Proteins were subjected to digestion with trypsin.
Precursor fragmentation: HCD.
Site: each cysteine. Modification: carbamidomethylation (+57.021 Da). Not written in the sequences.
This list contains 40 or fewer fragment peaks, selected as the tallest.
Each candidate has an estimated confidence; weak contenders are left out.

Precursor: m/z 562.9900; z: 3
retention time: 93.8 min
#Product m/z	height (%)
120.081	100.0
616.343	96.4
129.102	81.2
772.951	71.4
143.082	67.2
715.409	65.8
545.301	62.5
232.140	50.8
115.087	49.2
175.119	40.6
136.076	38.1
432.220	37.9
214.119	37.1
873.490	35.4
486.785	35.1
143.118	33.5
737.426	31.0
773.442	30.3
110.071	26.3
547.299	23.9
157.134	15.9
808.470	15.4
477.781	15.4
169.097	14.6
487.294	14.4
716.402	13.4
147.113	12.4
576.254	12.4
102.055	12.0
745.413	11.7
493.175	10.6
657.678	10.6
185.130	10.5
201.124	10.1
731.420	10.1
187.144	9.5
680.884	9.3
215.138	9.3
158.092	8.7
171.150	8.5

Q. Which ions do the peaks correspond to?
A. 102.055 immonium E | 115.087 a2 | 120.081 immonium F | 143.082 b2 | 157.134 internal AL-CO | 158.092 y1-NH3 | 175.119 y1 | 185.130 internal AL | 214.119 b3 | 232.140 y2 | 432.220 y4 | 477.781 b9-H2O^2 | 486.785 b9^2 | 545.301 y5 | 547.299 internal FRDK | 616.343 y6 | 680.884 y12^2 | 715.409 y7 | 737.426 y13^2 | 772.951 y14^2 | 808.470 y15^2 | 873.490 b8

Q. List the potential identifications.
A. AAALFRDKVVALAEGR
Match probability: 90%

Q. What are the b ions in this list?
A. b2, b3, b8 and b9.